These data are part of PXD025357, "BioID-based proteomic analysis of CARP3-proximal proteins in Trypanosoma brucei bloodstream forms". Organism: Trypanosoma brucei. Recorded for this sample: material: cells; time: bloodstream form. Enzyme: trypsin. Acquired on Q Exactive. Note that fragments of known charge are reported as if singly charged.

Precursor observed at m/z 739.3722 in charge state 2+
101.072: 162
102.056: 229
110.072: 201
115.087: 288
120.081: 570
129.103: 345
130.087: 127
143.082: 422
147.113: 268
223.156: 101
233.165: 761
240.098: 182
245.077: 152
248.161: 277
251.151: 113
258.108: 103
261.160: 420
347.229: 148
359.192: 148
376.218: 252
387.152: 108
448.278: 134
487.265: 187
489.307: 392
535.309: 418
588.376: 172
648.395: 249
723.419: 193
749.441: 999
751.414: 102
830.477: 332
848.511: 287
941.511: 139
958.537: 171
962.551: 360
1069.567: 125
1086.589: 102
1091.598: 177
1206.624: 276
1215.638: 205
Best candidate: AAEDENVTLSTSLK (confidence 99%)
Chemical formula: C61H104N16O26 | Monoisotopic mass: 1476.7308 Da | Mass error: -0.6 ppm | Bonds covered: 11 of 13 | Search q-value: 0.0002 | Protein's organism: Trypanosoma brucei | Measured neutral mass: 1476.730 Da | Residues the ladder does not order: S12-L13
Peak annotations: 749.441 -> y7, 143.082 -> b2, 535.309 -> y5, 962.551 -> y9, 129.103 -> y1-18, 115.087 -> a2, 848.511 -> y8, 1206.624 -> y11, 147.113 -> y1, 648.395 -> y6, 102.056 -> imm(E), 1091.598 -> y10, 245.077 -> internal ED, 347.229 -> y3, 448.278 -> y4, 130.087 -> y1-17, 387.152 -> b4